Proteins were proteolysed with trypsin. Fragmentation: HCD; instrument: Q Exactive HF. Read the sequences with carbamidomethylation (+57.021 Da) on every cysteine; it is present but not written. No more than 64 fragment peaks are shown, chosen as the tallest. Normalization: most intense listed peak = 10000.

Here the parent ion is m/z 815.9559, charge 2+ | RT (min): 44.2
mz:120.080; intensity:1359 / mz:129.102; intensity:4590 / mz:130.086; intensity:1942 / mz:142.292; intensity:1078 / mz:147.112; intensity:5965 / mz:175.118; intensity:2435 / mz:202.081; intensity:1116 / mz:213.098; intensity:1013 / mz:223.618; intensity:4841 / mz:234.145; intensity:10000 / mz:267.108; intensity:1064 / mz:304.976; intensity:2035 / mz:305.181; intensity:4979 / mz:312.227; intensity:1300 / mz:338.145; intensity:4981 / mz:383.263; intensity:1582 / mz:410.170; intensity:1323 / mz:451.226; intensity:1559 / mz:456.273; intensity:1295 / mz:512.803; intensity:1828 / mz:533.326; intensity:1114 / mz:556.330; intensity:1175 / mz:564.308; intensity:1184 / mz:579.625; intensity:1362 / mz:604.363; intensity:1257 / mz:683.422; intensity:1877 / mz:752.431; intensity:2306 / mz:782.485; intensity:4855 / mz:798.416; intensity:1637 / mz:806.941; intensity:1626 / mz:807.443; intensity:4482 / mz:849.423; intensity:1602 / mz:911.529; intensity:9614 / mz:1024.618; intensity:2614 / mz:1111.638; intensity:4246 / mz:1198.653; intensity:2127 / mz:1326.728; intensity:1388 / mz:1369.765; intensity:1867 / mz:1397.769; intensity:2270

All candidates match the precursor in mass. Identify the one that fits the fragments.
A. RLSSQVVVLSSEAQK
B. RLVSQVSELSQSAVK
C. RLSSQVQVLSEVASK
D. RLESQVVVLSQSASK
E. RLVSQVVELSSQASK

Option E. b and y ions matched to peaks: 1 for A, 2 for B, 5 for C, 11 for D and 14 for E.

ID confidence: high, 99%
Annotated peaks:
* 129.102 = y1-H2O+
* 130.086 = y1-NH3+
* 147.112 = y1+
* 234.145 = y2+
* 305.181 = y3+
* 456.273 = b8++
* 512.803 = b9++
* 556.330 = b10++
* 683.422 = b6+
* 782.485 = b7+
* 806.941 = prec-H2O++
* 807.443 = prec-NH3++
* 849.423 = y8+
* 911.529 = b8+
* 1024.618 = b9+
* 1111.638 = b10+
* 1326.728 = b12+
* 1397.769 = b13+